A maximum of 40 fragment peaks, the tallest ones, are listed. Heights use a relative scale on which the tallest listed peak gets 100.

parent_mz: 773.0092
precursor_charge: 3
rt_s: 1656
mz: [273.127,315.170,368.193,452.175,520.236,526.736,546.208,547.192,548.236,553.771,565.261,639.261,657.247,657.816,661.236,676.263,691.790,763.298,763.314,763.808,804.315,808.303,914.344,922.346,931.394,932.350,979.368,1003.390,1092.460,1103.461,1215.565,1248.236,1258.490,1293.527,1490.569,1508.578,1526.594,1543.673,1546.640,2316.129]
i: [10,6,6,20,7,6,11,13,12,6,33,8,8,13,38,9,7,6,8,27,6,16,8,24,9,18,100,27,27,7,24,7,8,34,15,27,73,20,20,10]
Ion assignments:
b4-18: 368.19
y3: 546.21
y4-17: 657.25
y6-18: 914.34
y6: 932.35
y7: 1003.39
b12: 1215.57
Sequence: NASLASSNNDLQVAEEQY(ph)QR
Conf.: tentative
Next best: none in contention

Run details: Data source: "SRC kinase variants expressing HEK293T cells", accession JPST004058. The sample analysed here came from Homo sapiens. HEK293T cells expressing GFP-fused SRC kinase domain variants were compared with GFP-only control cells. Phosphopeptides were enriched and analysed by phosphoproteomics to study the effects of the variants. Digestion enzyme: trypsin.